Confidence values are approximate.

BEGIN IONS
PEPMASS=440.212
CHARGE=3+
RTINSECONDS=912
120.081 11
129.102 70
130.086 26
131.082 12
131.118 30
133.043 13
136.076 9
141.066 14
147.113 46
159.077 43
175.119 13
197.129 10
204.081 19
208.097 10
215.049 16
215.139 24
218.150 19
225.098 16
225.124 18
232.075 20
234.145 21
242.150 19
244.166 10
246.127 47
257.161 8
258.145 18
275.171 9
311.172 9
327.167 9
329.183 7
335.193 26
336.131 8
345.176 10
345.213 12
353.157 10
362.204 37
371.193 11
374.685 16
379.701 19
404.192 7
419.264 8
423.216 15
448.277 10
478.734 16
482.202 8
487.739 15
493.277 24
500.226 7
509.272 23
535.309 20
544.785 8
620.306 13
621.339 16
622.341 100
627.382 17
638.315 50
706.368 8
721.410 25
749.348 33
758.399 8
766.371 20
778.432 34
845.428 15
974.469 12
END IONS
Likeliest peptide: AC[+57.0215]IESHQFQAK
Reliability: firm
Modifications: carbamidomethylation on C2; Monoisotopic mass: 1317.6136 Da; Species: Homo sapiens; Stretches of unproven order: A1-C2, F8-Q9
Explained peaks:
120.08  imm. F
129.10  y1-H2O
130.09  y1-NH3
133.04  imm. C(cam)
147.11  y1
204.08  a2
218.15  y2
232.08  b2
311.17  y5^2
329.18  y3-NH3
353.16  int. SHQ
379.70  y6^2
404.19  int. QFQ
423.22  y7^2
478.73  y8-H2O^2
482.20  int. ESHQ
487.74  y8^2
493.28  y4
500.23  int. SHQF
621.34  y5
758.40  y6
845.43  y7
974.47  y8

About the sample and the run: The biological material was derived from Homo sapiens. Recorded for this sample: clinical group: histologically normal; time: adult; material: monocytes; extract: basic reversed-phase peptide fractionation; method: basic reversed-phase fractionation, LTQ Orbitrap Elite; fraction: 23. Fragmentation was done with HCD.